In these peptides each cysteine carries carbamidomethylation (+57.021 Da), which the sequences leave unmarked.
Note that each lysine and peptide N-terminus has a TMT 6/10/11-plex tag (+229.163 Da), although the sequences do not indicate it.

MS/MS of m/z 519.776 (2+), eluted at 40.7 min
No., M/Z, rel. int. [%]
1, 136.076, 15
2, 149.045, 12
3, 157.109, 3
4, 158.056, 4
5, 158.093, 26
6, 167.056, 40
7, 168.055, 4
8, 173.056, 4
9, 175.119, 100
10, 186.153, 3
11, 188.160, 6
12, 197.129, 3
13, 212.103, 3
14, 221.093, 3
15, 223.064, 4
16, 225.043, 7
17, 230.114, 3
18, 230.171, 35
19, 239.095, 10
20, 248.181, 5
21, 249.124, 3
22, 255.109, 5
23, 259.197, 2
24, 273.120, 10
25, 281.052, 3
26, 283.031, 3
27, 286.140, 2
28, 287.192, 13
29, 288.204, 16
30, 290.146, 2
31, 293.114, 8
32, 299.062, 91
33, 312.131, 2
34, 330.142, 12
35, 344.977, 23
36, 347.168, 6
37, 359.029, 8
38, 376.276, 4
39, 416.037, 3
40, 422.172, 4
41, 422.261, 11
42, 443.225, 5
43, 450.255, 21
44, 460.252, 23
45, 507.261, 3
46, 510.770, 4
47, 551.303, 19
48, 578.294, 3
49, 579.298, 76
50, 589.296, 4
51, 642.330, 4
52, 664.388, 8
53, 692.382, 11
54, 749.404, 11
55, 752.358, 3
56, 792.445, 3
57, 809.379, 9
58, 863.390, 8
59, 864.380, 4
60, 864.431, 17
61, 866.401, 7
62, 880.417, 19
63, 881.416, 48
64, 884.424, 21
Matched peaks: 175.119 -> y1, 579.298 -> b3, 230.171 -> tag ion, 158.093 -> y1-NH3, 460.252 -> y4, 450.255 -> b2, 551.303 -> a3, 864.431 -> b6, 136.076 -> imm Y, 287.192 -> b1, 330.142 -> y3-NH3, 692.382 -> b4, 422.261 -> a2, 749.404 -> b5, 273.120 -> y2-NH3, 293.114 -> int(YE), 664.388 -> a4, 347.168 -> y3, 443.225 -> y4-NH3, 510.770 -> p-H2O^2, 589.296 -> y5, 173.056 -> int(GD), 157.109 -> y1-H2O, 752.358 -> y6, 286.140 -> int(IGD), 290.146 -> y2, 259.197 -> a1
Possible identities: {"GYEIGDR": "99%"}
PTMs: only the fixed ones
Theoretical neutral mass: 1037.5345 Da
Intensity explained: 53%

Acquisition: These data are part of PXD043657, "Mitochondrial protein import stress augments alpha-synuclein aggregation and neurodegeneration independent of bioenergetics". Source organism: Mus musculus. Conditions of this sample: material: spinal cord, Triton X-100 insoluble fraction; extract: 0.5% Triton X-100 insoluble fraction. Enzyme: trypsin. MS instrument: Orbitrap Fusion Lumos.